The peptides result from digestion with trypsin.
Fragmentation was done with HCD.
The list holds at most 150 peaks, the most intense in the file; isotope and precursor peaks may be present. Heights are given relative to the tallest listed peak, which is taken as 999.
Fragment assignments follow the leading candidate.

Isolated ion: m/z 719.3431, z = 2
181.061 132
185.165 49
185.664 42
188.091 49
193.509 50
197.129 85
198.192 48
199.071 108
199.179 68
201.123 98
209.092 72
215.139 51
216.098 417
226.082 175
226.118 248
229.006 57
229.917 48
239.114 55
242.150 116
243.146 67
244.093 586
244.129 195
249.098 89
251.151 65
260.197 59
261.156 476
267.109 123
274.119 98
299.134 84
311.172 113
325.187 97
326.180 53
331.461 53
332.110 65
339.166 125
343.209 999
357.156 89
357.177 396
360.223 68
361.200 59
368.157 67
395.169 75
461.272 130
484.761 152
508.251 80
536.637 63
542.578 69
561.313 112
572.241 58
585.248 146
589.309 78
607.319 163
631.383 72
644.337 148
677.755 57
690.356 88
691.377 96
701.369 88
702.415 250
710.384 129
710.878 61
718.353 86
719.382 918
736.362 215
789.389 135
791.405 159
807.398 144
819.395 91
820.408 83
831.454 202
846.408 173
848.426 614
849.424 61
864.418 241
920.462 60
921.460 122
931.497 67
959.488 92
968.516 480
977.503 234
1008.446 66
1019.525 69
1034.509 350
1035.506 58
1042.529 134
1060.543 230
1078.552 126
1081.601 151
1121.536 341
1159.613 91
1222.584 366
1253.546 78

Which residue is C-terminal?
Arginine (R).

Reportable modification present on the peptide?
No, none.

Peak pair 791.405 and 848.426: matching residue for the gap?
Difference 57.021, in line with glycine (G) (residue mass 57.021).

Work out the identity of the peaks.
- y3, 343.21
- y6, 644.34
- y7, 791.41
- y8, 848.43
- y9, 1034.51
- y10, 1121.54
- y11, 1222.58
- b2, 216.10
- y3-17, 326.18
- b2-17, 199.07
- b3-18, 299.13
- b5-18, 572.24
- y8 M+1, 849.42
- y9 M+1, 1035.51

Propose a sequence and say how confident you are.
SQTSWGFSVDPAR (very high)